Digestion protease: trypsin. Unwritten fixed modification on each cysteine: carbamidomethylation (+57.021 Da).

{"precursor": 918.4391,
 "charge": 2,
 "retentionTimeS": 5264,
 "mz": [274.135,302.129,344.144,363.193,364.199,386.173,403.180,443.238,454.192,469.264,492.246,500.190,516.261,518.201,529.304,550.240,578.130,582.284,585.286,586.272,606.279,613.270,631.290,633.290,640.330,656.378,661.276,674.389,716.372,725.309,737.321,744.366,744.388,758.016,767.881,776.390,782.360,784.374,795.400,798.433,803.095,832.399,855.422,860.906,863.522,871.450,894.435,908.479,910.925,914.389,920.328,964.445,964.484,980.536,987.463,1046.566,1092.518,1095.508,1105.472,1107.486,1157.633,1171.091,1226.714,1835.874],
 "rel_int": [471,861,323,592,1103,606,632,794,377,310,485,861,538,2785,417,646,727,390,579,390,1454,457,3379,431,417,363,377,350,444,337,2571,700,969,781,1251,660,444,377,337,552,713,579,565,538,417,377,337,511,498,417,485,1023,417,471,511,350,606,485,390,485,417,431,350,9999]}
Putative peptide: SDVTDILQNLMNETSR, 99%
Formula: C74H126N22O30S
Calculated mass: 1834.8731 Da
Mass error: -5.1 ppm
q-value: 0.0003
Specificity: one end was not made by the enzyme
Residues the ladder does not order: S1-V3, N9-L10, T14-R16
Matched peaks: 274.14 = a3 | 363.19 = y3 | 403.18 = b4 | 492.25 = y4 | 500.19 = b5-H2O | 518.20 = b5 | 606.28 = y5 | 631.29 = b6 | 737.32 = y6 | 744.39 = b7 | 767.88 = y13++ | 832.40 = y7-H2O | 855.42 = b8-NH3 | 964.45 = y8 | 1092.52 = y9 | 1835.87 = p